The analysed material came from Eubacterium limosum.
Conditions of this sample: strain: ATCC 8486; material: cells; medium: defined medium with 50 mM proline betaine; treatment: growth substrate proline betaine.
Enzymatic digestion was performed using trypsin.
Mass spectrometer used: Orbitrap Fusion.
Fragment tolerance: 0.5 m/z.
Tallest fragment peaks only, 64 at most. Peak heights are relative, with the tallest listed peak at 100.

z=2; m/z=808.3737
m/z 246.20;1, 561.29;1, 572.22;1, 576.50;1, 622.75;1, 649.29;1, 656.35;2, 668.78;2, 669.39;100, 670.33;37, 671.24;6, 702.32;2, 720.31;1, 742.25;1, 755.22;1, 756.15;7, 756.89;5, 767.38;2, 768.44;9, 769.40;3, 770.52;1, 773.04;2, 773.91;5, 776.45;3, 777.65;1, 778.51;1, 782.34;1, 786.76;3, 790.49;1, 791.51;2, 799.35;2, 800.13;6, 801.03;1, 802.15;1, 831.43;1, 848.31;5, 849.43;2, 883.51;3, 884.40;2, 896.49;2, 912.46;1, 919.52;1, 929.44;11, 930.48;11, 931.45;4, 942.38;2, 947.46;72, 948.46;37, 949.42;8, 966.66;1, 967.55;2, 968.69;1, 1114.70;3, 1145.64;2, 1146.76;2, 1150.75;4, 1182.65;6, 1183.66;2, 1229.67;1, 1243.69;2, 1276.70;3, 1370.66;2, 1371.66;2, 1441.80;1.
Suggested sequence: SGELDM(ox)AQVPPNDAR
Probability correct: 0.99
Alternative assignments: nothing close
Modified residues: oxidation on M6
Theoretical neutral mass: 1614.7308 Da
Error: +1.3 ppm
Intensity explained: 73%
Protein match: Peptide ABC transporter substrate-binding protein (B2M23_02600, A0AAC9QZ41)
Residues: 236-250
Peak assignments: y6 at 669.39, y7 at 768.44, y8 at 896.49, y10 at 1114.70, b7 at 720.31, b8 at 848.31, b9 at 947.46, b13 at 1370.66, b9-18 at 929.44, b9-17 at 930.48, precursor-18^2+ at 799.35, y6 13C at 670.33, y7 13C at 769.40, b8 13C at 849.43, b9-17 13C at 931.45, b9 13C at 948.46, b13 13C at 1371.66